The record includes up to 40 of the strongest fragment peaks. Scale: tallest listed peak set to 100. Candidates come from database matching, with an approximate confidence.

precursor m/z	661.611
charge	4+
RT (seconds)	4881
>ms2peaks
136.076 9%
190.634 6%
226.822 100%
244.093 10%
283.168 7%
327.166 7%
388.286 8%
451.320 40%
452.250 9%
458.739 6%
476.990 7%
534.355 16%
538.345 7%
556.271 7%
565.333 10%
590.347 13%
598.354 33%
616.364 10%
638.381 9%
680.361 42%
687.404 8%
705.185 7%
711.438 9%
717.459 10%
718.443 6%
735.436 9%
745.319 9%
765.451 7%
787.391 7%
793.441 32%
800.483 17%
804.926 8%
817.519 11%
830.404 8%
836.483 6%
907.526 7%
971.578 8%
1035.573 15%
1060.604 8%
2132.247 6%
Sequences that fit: {"(tmtpro)-M(ox)LDILEPTQQTVDQLM(ox)K(tmtpro)": 0.99}
Modifications: a TMTpro tag on the N-terminus, oxidation on M1, oxidation on M16 and a TMTpro tag on K17
Elemental formula: C102[13C]14H197N23[15N]4O37S2
Calculated mass: 2642.4156 Da
Intensity explained: 46%
Bond coverage: 8 of 16
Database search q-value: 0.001
Protein match: Small ribosomal subunit protein uS10 (rpsJ, Q6MJ14)
Location: 73-89
Measured neutral mass: 2642.415 Da
Peak assignments: 327.166 = int PTQ | 451.320 = y1 | 452.250 = b1 | 534.355 = y2-CH4SO | 556.271 = int PTQQT | 565.333 = b2 | 598.354 = y2 | 616.364 = b3-CH4SO | 680.361 = b3 | 711.438 = y3 | 765.451 = a4 | 793.441 = b4 | 804.926 = y11++ | 971.578 = b6-CH4SO | 1035.573 = b6

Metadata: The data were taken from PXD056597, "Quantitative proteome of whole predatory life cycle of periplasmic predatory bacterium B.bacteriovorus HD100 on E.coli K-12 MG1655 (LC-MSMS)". The sample was sourced from Bdellovibrio bacteriovorus HD100. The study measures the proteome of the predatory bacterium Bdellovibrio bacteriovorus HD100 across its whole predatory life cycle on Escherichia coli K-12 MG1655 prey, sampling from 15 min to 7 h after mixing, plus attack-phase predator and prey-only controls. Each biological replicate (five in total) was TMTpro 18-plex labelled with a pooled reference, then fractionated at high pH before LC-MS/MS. Sample conditions: strain: HD100 and K-12 MG1655; material: cell pellet; genotype: wild type; medium: Ca/HEPES buffer. The proteins underwent trypsin digestion. Instrument = Orbitrap Fusion Lumos.